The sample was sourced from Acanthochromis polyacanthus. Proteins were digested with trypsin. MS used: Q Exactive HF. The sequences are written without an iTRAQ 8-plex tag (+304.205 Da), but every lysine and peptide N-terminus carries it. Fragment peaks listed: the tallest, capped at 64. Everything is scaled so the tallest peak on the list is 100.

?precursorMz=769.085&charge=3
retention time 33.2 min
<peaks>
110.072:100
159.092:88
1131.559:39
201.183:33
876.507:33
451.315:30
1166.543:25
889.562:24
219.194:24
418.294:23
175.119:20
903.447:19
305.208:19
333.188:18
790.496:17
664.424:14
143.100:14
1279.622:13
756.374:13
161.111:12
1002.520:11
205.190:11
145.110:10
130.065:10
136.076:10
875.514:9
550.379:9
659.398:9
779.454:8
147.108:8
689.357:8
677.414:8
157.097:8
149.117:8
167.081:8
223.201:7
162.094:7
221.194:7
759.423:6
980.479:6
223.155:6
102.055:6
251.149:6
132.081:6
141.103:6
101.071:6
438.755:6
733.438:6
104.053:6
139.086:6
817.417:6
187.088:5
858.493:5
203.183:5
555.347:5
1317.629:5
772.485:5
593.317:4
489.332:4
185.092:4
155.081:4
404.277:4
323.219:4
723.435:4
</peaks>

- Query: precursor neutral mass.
  By the relation M = (m/z − 1.00728) × 3, M is 2304.233 Da.

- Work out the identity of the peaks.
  [(175.119, "y1 +R"), (333.188, "y3 +SA"), (689.357, "y7"), (817.417, "y8 +Q"), (980.479, "y9 +Y"), (1166.543, "y11 +GE"), (1279.622, "y12 +L"), (418.294, "b1 +L"), (489.332, "b2 +A"), (677.414, "b4 +ST"), (790.496, "b5 +L"), (889.562, "b6 +V"), (659.398, "b4-H2O"), (772.485, "b5-H2O"), (101.071, "imm. Q"), (102.055, "imm. E"), (110.072, "imm. H"), (136.076, "imm. Y")]

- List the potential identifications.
  LASTLVHLGEYQAAVDSAR
Conf.: 0.99
Another precursor seems to contribute: NSSYFVEWIPNNVK/3 at m/z 769.08, with y1 451.315, b3 593.317, y3 664.424, b5 903.447, b6 1002.520, b7 1131.559